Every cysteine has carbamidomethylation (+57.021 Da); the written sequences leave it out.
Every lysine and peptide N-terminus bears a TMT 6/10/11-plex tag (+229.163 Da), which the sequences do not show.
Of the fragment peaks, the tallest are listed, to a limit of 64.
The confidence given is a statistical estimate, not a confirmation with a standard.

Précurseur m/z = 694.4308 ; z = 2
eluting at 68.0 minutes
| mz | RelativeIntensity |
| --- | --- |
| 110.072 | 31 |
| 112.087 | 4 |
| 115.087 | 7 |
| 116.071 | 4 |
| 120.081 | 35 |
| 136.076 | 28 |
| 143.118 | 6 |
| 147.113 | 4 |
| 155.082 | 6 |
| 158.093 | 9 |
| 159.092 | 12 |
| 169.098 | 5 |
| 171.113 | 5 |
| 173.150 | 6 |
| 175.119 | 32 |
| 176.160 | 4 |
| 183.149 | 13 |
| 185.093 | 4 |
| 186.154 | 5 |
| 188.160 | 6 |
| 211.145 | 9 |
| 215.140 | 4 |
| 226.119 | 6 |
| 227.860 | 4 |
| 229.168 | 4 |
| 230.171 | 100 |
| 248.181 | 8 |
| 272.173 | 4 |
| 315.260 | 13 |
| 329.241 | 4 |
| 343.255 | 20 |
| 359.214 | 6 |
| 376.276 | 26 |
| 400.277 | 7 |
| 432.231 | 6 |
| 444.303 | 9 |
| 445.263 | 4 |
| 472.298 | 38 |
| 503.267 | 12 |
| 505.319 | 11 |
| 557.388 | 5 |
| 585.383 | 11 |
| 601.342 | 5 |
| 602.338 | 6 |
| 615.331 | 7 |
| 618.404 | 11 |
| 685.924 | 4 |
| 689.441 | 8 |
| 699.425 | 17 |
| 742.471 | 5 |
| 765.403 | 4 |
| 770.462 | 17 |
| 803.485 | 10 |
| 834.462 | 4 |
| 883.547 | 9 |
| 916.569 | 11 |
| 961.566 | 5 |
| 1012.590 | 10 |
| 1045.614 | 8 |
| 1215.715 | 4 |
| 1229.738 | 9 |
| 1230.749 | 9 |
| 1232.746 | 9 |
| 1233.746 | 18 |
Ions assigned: 376.276: y1; 505.319: y2; 618.404: y3; 689.441: y4; 803.485: y5; 916.569: y6; 1045.614: y7; 343.255: b1; 472.298: b2; 585.383: b3; 699.425: b4; 770.462: b5; 883.547: b6; 1012.590: b7; 315.260: a1; 444.303: a2; 557.388: a3; 742.471: a5; 685.924: prec-NH3(2+); 230.171: intact tag
Sequence: LEINALEK - secure, 99%
Mods: only the fixed ones
Formula: C57[13C]8H112N12[15N]2O18
Share of listed intensity explained: 47%
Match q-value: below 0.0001
Observed mass: 1386.847 Da

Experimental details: Organism(s): Drosophila melanogaster. Proteolysis: trypsin. Fragmented by HCD.